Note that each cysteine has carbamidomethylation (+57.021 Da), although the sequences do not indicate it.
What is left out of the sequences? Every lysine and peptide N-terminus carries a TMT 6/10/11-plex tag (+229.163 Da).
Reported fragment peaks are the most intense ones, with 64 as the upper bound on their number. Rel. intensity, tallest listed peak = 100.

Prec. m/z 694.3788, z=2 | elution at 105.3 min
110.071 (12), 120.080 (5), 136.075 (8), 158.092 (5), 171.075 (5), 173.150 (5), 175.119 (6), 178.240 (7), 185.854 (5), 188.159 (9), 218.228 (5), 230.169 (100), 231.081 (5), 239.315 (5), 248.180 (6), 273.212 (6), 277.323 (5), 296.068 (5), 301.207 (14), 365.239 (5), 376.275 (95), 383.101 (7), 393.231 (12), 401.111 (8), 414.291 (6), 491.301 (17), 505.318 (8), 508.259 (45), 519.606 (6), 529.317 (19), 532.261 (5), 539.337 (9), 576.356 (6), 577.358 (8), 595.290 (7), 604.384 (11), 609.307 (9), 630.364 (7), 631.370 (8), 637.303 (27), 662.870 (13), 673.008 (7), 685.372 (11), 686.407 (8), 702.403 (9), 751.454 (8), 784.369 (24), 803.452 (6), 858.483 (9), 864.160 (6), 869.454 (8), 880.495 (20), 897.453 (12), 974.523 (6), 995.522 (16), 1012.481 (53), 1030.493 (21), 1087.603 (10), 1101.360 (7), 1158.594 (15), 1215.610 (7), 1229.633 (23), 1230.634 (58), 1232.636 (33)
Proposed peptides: {"YDEFIDK": "99%"}
Modifications: only the fixed ones
Elemental formula: C59[13C]8H100N10[15N]2O19
Error: -0.5 ppm
Protein's organism: Felis catus
Measured neutral mass: 1386.743 Da
Peak annotations:
120.08  imm. F
136.08  imm. Y
230.17  cleaved tag
365.24  a1
376.28  y1
393.23  b1
491.30  y2
508.26  b2
604.38  y3
609.31  a3
637.30  b3
685.37  p-H2O 2+
751.45  y4
784.37  b4
869.45  a5
880.50  y5
897.45  b5
995.52  y6
1012.48  b6

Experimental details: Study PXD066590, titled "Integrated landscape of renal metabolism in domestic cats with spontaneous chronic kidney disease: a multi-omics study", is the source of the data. Biological source: Felis catus. Sample details: material: kidney cortex. Enzymatic digestion was performed using trypsin. The peptides were measured on Orbitrap Fusion Lumos.